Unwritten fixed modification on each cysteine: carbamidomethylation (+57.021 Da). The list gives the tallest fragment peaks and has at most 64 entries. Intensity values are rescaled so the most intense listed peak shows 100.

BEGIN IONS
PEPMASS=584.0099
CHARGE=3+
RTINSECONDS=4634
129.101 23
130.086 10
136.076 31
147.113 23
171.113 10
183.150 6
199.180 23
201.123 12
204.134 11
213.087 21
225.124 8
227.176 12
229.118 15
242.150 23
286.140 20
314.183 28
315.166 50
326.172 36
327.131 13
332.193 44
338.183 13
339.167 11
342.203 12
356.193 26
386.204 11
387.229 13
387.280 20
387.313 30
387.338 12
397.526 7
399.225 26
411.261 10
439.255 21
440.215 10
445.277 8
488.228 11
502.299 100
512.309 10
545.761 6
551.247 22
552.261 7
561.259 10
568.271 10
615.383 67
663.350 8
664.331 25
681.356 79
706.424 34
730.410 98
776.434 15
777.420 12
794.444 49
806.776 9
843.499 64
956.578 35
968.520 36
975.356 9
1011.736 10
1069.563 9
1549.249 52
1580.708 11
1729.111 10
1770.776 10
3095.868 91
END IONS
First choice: QLNPDLILLDIGIQGK (very high, 99%)
Modifications: none
Theoretical neutral mass: 1749.0036 Da
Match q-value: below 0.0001
From protein: Response regulator (FUT82_13040, A0A0B7GU24)
Observed mass: 1749.008 Da
Annotation: y_1-H2O 129.10, y_1-NH3 130.09, y_1 147.11, internal-IG 171.11, internal-LI-CO 199.18, internal-DL-CO 201.12, y_2 204.13, internal-PD 213.09, b_2-NH3 225.12, internal-LI 227.18, internal-DL 229.12, b_2 242.15, internal-DIG 286.14, y_3-H2O 314.18, y_3-NH3 315.17, internal-PDL 326.17, internal-NPD 327.13, y_3 332.19, b_3-H2O 338.18, b_3-NH3 339.17, internal-DLI 342.20, b_3 356.19, internal-LDIG 399.23, internal-PDLI 439.26, internal-LNPD 440.22, y_4 445.28, y_5 502.30, b_5-NH3 551.25, b_5 568.27, y_6 615.38, b_6-H2O 663.35, b_6-NH3 664.33, b_6 681.36, y_7 730.41, b_7-H2O 776.43, b_7-NH3 777.42, b_7 794.44, y_8 843.50, y_9 956.58

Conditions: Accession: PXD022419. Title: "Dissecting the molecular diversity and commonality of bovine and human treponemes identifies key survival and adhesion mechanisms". Digestion protease: trypsin. The instrument was Q Exactive.